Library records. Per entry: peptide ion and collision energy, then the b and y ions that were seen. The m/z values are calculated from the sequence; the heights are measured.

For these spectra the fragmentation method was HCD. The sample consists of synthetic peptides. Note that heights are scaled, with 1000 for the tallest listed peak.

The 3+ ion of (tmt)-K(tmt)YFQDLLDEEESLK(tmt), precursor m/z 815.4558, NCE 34
1304.715:30 "y9"
1253.729:10 "b6"
1191.631:50 "y8"
1140.645:30 "b5"
1078.547:130 "y7"
1025.618:10 "b4"
978.504:30 "b12++"
963.520:100 "y6"
934.988:80 "b11++"
870.466:150 "b10++"
834.477:110 "y5"
805.945:180 "b9++"
750.491:10 "b2"
741.424:470 "b8++"
705.434:160 "y4"
683.910:240 "b7++"
627.368:400 "b6++"
587.428:30 "b1"
576.392:220 "y3"
570.826:1000 "b5++"
513.313:80 "b4++"
489.360:110 "y2"
449.284:60 "b3++"
376.276:270 "y1"
375.749:40 "b2++"
294.218:20 "b1++"

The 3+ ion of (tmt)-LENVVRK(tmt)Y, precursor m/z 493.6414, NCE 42
1136.662:20 "y7"
1007.620:30 "y6"
940.578:40 "b6"
794.509:30 "y4"
784.477:120 "b5"
695.440:20 "y3"
685.408:370 "b4"
586.340:1000 "b3"
568.835:120 "y7++"
539.339:370 "y2"
504.314:150 "y6++"
472.297:460 "b2"
470.793:80 "b6++"
447.292:30 "y5++"
397.758:20 "y4++"
343.254:220 "b1"
182.081:30 "y1"

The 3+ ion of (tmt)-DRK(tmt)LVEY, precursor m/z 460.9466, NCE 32
880.534:33 "y5"
600.379:334 "b6++"
535.858:233 "b5++"
518.821:767 "y6++"
429.782:167 "b3++"
345.197:500 "b1"
311.124:100 "y2"
251.153:267 "b2++"
182.081:1000 "y1"

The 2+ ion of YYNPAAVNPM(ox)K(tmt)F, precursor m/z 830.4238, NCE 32
1333.714:40 "y10"
1219.671:320 "y9"
1122.618:90 "y8"
1051.581:270 "y7"
980.544:380 "y6"
893.415:20 "b8"
881.475:750 "y5"
779.372:50 "b7"
767.432:1000 "y4"
747.884:10 "b11++"
680.304:70 "b6"
670.380:80 "y3"
610.339:220 "y9++"
609.267:30 "b5"
538.230:40 "b4"
526.294:10 "y7++"
523.344:110 "y2"
441.177:170 "b3"
327.134:230 "b2"
166.086:10 "y1"

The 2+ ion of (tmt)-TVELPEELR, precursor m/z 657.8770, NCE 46
1027.551:10 "b7"
984.536:30 "y8"
898.508:60 "b6"
885.468:30 "y7"
769.466:20 "b5"
756.425:140 "y6"
672.413:380 "b4"
643.341:160 "y5"
559.329:1000 "b3"
546.288:20 "y4"
430.286:290 "b2"
417.246:140 "y3"
331.218:400 "b1"
322.174:30 "y5++"
288.203:530 "y2"
175.119:690 "y1"

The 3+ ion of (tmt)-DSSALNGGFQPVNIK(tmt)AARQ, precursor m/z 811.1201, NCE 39
1614.928:30 "y13"
1557.906:30 "y12"
1353.816:30 "y10"
1225.758:320 "y9"
1206.595:40 "b10"
1128.705:50 "y8"
1078.537:50 "b9"
1029.637:90 "y7"
931.468:230 "b8"
915.594:30 "y6"
874.447:90 "b7"
817.425:120 "b6"
807.968:50 "y13++"
802.510:70 "y5"
703.382:500 "b5"
677.412:20 "y10++"
613.383:230 "y9++"
590.298:1000 "b4"
519.261:480 "b3"
515.322:40 "y7++"
458.301:30 "y6++"
445.252:120 "y4"
432.229:220 "b2"
401.758:20 "y5++"
374.215:70 "y3"
345.197:610 "b1"
303.178:70 "y2"
147.076:170 "y1"

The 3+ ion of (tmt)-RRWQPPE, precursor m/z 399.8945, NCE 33
477.285:167 "b5++"
428.759:967 "b4++"
386.271:33 "b1"
364.730:467 "b3++"
342.166:800 "y3"
271.690:200 "b2++"
245.113:1000 "y2"
148.060:33 "y1"

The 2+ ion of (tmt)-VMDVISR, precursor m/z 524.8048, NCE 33
874.491:120 "b6"
787.459:200 "b5"
720.371:140 "y6"
674.374:360 "b4"
589.330:50 "y5"
575.306:1000 "b3"
474.303:930 "y4"
460.279:70 "b2"
375.235:40 "y3"
329.239:240 "b1"
262.151:60 "y2"
175.119:550 "y1"

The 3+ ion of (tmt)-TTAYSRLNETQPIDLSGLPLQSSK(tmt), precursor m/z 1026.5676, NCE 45
1819.939:60 "b14"
1591.828:50 "b12"
1494.775:110 "b11"
1366.716:80 "b10"
1265.669:140 "b9"
1058.641:40 "y8"
1039.042:70 "b17++"
1010.531:50 "b16++"
910.473:720 "b14++"
909.499:90 "b6"
888.535:890 "y6"
852.960:90 "b13++"
796.418:180 "b12++"
791.482:260 "y5"
753.398:260 "b5"
747.891:480 "b11++"
683.862:220 "b10++"
678.398:580 "y4"
666.366:560 "b4"
633.338:250 "b9++"
568.817:100 "b8++"
550.340:1000 "y3"
503.303:570 "b3"
463.308:660 "y2"
455.253:100 "b6++"
432.266:310 "b2"
376.276:690 "y1"
331.218:360 "b1"